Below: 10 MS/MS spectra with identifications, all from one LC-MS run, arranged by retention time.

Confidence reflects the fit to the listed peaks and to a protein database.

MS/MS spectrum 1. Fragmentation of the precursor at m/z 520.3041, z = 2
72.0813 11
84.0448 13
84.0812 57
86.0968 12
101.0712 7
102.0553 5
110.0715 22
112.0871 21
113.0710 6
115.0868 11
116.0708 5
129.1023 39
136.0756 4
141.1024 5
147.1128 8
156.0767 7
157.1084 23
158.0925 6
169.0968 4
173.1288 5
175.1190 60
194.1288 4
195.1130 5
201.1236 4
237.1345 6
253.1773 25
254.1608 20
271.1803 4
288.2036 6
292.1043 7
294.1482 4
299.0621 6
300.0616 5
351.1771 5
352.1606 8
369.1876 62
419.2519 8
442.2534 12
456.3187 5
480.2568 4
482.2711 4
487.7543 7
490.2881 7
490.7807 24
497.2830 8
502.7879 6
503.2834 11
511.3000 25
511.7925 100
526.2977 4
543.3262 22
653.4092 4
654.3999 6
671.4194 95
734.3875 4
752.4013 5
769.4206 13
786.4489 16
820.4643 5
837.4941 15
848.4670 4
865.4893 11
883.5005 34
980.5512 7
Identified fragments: 84.0812 = immonium K-NH3, 86.0968 = immonium L/I, 112.0871 = immonium R-NH3, 141.1024 = int. PA-CO, 157.1084 = y1-H2O, 158.0925 = y1-NH3, 169.0968 = int. PA, 173.1288 = int. SL-CO, 175.1190 = y1, 201.1236 = int. SL, 237.1345 = b2-NH3, 254.1608 = b2, 288.2036 = y2, 351.1771 = b3-H2O, 352.1606 = b3-NH3, 369.1876 = b3, 442.2534 = y8++, 480.2568 = b4-NH3, 497.2830 = b4, 511.3000 = precursor-H2O++, 511.7925 = precursor-NH3++, 526.2977 = y5-NH3, 543.3262 = y5, 653.4092 = y6-H2O, 654.3999 = y6-NH3, 671.4194 = y6, 734.3875 = b7-H2O, 752.4013 = b7, 769.4206 = y7-NH3, 786.4489 = y7, 837.4941 = a8, 848.4670 = b8-NH3, 865.4893 = b8, 883.5005 = y8
Sequences that fit:
- RPDKPASLR 0.99

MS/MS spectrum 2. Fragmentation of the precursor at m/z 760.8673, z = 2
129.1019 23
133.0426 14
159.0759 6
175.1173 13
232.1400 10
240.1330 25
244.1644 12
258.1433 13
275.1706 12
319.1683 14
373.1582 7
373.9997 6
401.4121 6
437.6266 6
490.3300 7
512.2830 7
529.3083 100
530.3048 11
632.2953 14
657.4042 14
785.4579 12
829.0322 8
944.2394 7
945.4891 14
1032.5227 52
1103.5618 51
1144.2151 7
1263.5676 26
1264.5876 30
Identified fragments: 133.0426 = immonium C(cam), 159.0759 = int. AS, 175.1173 = y1, 232.1400 = y2, 240.1330 = b3-H2O, 258.1433 = b3, 319.1683 = y3, 512.2830 = y5-NH3, 529.3083 = y5, 632.2953 = y11++, 657.4042 = y6, 785.4579 = y7, 945.4891 = y8, 1032.5227 = y9, 1103.5618 = y10
Sequences that fit:
- GSLC(+57.02)ASC(+57.02)QKPISGR 0.99

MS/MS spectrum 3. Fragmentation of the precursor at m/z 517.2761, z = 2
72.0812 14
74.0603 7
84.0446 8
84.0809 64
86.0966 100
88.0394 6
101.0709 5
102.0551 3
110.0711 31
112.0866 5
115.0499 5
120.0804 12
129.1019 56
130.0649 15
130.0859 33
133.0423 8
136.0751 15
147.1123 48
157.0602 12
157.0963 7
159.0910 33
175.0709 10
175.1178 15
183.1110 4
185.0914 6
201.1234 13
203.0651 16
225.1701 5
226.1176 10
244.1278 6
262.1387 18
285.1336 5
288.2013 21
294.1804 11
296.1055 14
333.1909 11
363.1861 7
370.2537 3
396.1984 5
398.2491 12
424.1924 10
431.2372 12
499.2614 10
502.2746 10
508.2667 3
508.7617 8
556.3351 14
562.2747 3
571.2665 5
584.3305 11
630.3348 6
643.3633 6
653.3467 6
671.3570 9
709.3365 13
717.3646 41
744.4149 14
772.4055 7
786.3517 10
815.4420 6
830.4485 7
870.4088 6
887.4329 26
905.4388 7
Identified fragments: 74.0603 = immonium T, 84.0446 = immonium Q-NH3, 84.0809 = immonium K-NH3, 86.0966 = immonium L/I, 88.0394 = immonium D, 101.0709 = immonium Q, 112.0866 = immonium R-NH3, 129.1019 = y1-H2O, 130.0859 = y1-NH3, 147.1123 = y1, 159.0910 = immonium W, 244.1278 = y2-H2O, 262.1387 = y2, 363.1861 = y3, 370.2537 = a3, 398.2491 = b3, 508.2667 = precursor-H2O++, 508.7617 = precursor-NH3++, 556.3351 = a4, 584.3305 = b4, 643.3633 = a5, 653.3467 = b5-H2O, 671.3570 = b5, 744.4149 = a6, 772.4055 = b6, 870.4088 = b7-NH3, 887.4329 = b7
Sequences that fit:
- RLQWSTDK 0.99

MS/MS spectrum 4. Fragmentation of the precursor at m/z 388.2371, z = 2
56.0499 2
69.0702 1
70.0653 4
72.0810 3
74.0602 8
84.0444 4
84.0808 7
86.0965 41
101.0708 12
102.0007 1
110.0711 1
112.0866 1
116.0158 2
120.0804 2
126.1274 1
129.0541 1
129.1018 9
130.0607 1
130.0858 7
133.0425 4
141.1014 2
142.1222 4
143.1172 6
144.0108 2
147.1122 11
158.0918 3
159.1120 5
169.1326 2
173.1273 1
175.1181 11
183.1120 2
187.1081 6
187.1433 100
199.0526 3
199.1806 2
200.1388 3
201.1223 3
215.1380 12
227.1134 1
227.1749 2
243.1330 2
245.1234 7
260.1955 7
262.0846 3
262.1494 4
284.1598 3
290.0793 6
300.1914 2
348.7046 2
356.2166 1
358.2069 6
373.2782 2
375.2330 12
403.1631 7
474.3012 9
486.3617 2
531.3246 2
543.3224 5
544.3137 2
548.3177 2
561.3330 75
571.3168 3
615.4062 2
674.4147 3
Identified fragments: 72.0810 = immonium V, 74.0602 = a1, 86.0965 = immonium L/I, 112.0866 = immonium R-NH3, 158.0918 = y1-NH3, 159.1120 = int. SV-CO, 173.1273 = int. LS-CO, 175.1181 = y1, 183.1120 = int. LS-H2O, 187.1081 = int. SV, 187.1433 = a2, 201.1223 = int. LS, 215.1380 = b2, 245.1234 = y2-NH3, 262.1494 = y2, 284.1598 = b3-H2O, 300.1914 = int. LSV, 358.2069 = y3-NH3, 375.2330 = y3, 474.3012 = y4, 543.3224 = y5-H2O, 561.3330 = y5, 674.4147 = y6
Sequences that fit:
- TLSVLSR 0.99

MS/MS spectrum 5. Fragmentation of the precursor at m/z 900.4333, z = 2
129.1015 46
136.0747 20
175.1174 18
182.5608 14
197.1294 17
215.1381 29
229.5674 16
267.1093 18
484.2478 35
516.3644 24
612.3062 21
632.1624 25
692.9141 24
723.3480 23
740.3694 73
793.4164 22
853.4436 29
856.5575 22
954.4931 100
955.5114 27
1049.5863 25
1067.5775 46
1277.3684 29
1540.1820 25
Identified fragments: 129.1015 = y1-H2O, 215.1381 = a2, 267.1093 = int. HE, 484.2478 = y4, 612.3062 = y5, 740.3694 = y6, 853.4436 = y7, 954.4931 = y8, 1067.5775 = y9
Sequences that fit:
- ELSDC(+57.02)QLTIQQHEAK 0.90

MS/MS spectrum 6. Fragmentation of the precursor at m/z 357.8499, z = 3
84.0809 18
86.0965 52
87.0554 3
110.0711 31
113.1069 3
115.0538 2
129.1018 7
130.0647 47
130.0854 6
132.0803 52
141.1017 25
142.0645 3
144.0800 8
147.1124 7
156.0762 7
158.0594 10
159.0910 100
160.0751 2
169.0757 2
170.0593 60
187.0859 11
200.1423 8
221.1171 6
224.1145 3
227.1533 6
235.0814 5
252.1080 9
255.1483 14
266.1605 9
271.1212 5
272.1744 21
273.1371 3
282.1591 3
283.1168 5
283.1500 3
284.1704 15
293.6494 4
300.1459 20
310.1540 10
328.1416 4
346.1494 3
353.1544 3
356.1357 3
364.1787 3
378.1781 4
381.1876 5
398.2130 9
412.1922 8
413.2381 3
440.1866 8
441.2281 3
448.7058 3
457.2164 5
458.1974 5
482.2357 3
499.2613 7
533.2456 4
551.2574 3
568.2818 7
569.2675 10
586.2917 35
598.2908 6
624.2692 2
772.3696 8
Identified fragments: 84.0809 = immonium K-NH3, 86.0965 = immonium L/I, 87.0554 = immonium N, 110.0711 = immonium H, 129.1018 = y1-H2O, 130.0854 = y1-NH3, 147.1124 = y1, 159.0910 = immonium W, 224.1145 = int. NH-CO, 252.1080 = int. NH, 266.1605 = y2-H2O, 272.1744 = a2, 282.1591 = b2-H2O, 284.1704 = y2, 293.6494 = y5++, 353.1544 = int. TNH, 378.1781 = y6-NH3++, 381.1876 = y3-NH3, 398.2130 = y3, 440.1866 = int. STNH, 482.2357 = y4-NH3, 499.2613 = y4, 568.2818 = y5-H2O, 569.2675 = y5-NH3, 586.2917 = y5, 772.3696 = y6
Sequences that fit:
- WLWSTNHK 0.99

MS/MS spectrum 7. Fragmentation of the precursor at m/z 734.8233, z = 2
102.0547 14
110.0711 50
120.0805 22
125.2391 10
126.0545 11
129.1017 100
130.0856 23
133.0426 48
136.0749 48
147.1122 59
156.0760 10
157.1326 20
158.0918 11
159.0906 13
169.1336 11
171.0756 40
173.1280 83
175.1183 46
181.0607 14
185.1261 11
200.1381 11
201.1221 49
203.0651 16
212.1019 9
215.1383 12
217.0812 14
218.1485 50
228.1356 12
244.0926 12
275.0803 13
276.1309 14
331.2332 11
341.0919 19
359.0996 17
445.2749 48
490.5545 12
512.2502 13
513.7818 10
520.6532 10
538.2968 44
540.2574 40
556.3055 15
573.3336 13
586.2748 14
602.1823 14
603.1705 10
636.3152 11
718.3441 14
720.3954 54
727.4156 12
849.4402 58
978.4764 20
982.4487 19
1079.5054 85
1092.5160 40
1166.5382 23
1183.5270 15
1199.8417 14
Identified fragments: 102.0547 = a1, 120.0805 = immonium F, 129.1017 = y1-H2O, 130.0856 = y1-NH3, 133.0426 = immonium C(cam), 147.1122 = y1, 200.1381 = y2-H2O, 201.1221 = y2-NH3, 217.0812 = b2, 218.1485 = y2, 331.2332 = y3, 359.0996 = b3-H2O, 445.2749 = y4, 556.3055 = y5-NH3, 573.3336 = y5, 602.1823 = b5-H2O, 603.1705 = b5-NH3, 720.3954 = y6, 849.4402 = y7, 978.4764 = y8, 1092.5160 = y9
Sequences that fit:
- ESC(+57.02)NEEFQNLAK 0.99

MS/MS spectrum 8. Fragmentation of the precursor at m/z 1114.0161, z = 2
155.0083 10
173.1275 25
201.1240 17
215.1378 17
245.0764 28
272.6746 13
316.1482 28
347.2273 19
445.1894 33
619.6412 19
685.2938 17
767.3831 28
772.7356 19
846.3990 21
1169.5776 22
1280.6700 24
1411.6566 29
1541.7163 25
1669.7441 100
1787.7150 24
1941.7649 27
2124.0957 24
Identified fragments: 173.1275 = a2, 201.1240 = b2, 245.0764 = int. DE, 316.1482 = b3, 347.2273 = y3, 445.1894 = b4, 767.3831 = y6, 1411.6566 = y12, 1669.7441 = y14
Sequences that fit:
- SLDEIEEDQSEGKYEQSLK 0.90

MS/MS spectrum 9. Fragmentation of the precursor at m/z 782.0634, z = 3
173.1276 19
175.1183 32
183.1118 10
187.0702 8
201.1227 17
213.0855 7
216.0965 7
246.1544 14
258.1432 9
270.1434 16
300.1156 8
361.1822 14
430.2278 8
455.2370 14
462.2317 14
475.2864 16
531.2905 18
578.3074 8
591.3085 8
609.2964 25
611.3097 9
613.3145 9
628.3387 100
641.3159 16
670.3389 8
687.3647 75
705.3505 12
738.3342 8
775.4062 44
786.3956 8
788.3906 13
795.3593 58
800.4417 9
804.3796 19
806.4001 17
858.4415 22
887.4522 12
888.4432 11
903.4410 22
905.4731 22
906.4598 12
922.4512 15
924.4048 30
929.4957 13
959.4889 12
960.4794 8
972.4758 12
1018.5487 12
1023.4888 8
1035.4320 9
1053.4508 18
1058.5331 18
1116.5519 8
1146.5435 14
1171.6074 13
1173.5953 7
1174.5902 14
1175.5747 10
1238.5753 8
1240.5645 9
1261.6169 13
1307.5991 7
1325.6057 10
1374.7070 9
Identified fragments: 173.1276 = a2, 183.1118 = b2-H2O, 201.1227 = b2, 258.1432 = y2-NH3, 270.1434 = b3-H2O, 300.1156 = int. PDS, 475.2864 = y4, 670.3389 = y6-NH3, 687.3647 = y6, 800.4417 = y7, 906.4598 = y16-H2O++, 929.4957 = y8, 972.4758 = y17++, 1058.5331 = y9, 1171.6074 = y10
Sequences that fit:
- LSSINDEASKQLEEIPDSLQK 0.90
Further peaks fit a co-eluting peptide: KDLYANTVLSGGTTM(+15.99)FPGIADR, 3+, precursor 781.73. Ions: 175.1183 = y1, 361.1822 = y3, 531.2905 = y5, 591.3085 = b5, 628.3387 = y6, 705.3505 = b6, 775.4062 = y7, 806.4001 = b7, 905.4731 = b8, 1018.5487 = b9, 1023.4888 = y9, 1238.5753 = y12, 1325.6057 = y13

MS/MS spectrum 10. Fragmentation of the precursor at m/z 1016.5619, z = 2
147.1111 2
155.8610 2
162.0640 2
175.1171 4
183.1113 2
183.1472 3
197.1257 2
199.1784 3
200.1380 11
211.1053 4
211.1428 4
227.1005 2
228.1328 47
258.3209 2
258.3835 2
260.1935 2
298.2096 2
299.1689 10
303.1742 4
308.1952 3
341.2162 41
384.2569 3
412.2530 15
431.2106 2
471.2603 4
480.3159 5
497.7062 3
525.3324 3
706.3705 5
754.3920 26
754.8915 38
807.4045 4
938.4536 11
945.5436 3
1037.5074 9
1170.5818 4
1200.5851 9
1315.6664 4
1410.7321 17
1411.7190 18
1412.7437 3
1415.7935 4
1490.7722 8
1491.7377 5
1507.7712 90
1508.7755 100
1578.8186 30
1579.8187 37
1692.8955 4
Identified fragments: 175.1171 = y1, 183.1472 = int. PL-CO, 200.1380 = a2, 211.1053 = b2-NH3, 211.1428 = int. PL, 228.1328 = b2, 298.2096 = int. LIA, 308.1952 = int. PPL, 341.2162 = b3, 412.2530 = int. NLIA, 431.2106 = int. STLE, 471.2603 = int. PPLY, 525.3324 = b5, 706.3705 = y6, 754.3920 = y13++, 754.8915 = y13++ M+1, 807.4045 = y7, 938.4536 = y8, 1037.5074 = y9, 1200.5851 = y10, 1410.7321 = y12, 1507.7712 = y13, 1508.7755 = y13 M+1, 1578.8186 = y14, 1579.8187 = y14 M+1
Sequences that fit:
- INLIAPPLYVMTTSTLER 0.99

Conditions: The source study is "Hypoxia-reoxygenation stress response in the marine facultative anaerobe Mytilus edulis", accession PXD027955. Organism: Mytilus edulis. Sample details: material: digestive gland mitochondria; extract: phosphoprotein enrichment; treatment: hypoxia-reoxygenation (10 min anoxia, 15 min reoxygenation). Proteolysis was carried out with trypsin. Mass spectrometer used: Q Exactive.